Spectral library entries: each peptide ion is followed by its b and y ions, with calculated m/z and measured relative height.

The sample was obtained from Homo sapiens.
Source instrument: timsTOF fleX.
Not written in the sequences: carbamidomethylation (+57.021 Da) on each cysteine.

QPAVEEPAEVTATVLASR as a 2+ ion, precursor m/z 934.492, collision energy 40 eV
262.151 595 y2
297.156 525 b3
333.188 399 y3
396.224 600 b4
446.272 514 y4
525.267 341 b5
545.341 462 y5
646.388 479 y6
654.309 583 b6
717.425 64 y7
751.362 219 b7
818.473 589 y8
822.399 300 b8
917.541 999 y9
951.442 531 b9
1046.584 167 y10
1050.510 254 b10
1214.674 519 y12
1323.643 248 b13
1343.717 364 y13
1472.759 399 y14
1571.828 410 y15

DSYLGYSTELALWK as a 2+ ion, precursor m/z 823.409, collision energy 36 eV
333.192 641 y2
366.130 628 b3
446.276 371 y3
479.214 540 b4
517.313 402 y4
536.235 999 b5
699.298 383 b6
759.440 339 y6
786.330 873 b7
860.488 572 y7
947.520 741 y8
1016.421 245 b9
1110.583 69 y9
1129.505 151 b10
1167.604 616 y10
1280.688 390 y11

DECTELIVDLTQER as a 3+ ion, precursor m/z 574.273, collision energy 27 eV
432.220 805 y3
533.268 999 y4
646.352 546 y5
748.282 518 b6
761.379 398 y6
860.447 361 y7
861.366 222 b7
973.531 490 y8
1075.461 92 b9